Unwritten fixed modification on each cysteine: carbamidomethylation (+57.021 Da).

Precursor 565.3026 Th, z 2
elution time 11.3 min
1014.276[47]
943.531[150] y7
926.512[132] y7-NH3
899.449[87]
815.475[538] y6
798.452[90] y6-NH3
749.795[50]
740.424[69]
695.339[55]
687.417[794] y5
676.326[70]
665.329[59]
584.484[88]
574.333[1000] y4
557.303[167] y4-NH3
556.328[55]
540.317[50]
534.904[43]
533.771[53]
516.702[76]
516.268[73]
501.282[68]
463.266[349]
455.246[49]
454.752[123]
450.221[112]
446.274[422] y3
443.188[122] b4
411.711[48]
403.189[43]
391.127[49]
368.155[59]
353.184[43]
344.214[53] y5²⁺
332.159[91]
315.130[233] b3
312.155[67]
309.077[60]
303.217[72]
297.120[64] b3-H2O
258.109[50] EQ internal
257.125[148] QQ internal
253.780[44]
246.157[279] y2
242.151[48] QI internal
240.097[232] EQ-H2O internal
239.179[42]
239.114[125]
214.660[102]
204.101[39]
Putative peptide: GEQQIQK[Lactyl]AR (75%)
Measured neutral mass: 1128.591 Da

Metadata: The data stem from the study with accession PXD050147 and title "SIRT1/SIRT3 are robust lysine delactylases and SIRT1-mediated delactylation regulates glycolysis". Biological source: Homo sapiens. The peptides come from proteins digested with trypsin. Setup: Q Exactive HF, HCD.